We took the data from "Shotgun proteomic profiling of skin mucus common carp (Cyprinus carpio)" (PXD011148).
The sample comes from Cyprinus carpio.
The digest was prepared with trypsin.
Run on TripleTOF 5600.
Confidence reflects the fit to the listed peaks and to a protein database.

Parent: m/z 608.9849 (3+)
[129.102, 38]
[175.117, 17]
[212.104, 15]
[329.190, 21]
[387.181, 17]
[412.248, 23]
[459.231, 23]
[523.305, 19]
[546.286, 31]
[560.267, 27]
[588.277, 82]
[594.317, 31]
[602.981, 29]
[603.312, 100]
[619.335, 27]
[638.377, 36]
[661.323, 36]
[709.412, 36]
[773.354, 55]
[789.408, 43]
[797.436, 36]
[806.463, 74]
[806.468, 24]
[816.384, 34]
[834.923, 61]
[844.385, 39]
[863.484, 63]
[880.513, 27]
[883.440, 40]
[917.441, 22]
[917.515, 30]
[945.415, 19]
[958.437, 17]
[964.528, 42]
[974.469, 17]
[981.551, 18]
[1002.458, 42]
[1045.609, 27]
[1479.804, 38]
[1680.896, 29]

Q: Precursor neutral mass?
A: The value is 1823.933 Da, the product of (m/z − 1.00728) and 3.

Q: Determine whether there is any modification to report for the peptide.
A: None to report.

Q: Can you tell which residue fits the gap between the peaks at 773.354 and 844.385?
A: Difference 71.031, in line with alanine (A) (residue mass 71.037).

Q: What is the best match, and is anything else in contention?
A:
1) RGSTGEQGATGPAGLRGPR 99%

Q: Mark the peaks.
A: 603.312 = p-NH3³⁺, 588.277 = b6, 806.463 = y8-NH3, 863.484 = y9-NH3, 834.923 = y18²⁺, 773.354 = b8, 1002.458 = b11, 964.528 = y10-NH3, 844.385 = b9, 709.412 = y7-NH3, 638.377 = y6-NH3, 602.981 = p-H2O³⁺, 619.335 = y13²⁺, 880.513 = y9, 412.248 = y8²⁺, 459.231 = b5, 329.190 = y3, 981.551 = y10, 175.117 = y1, 387.181 = b8²⁺, 974.469 = a11

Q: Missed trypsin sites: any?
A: missed=2; after R1 and R16.

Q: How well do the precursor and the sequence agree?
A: The mass error is -1.2 ppm, as the calculated m/z is 608.9856.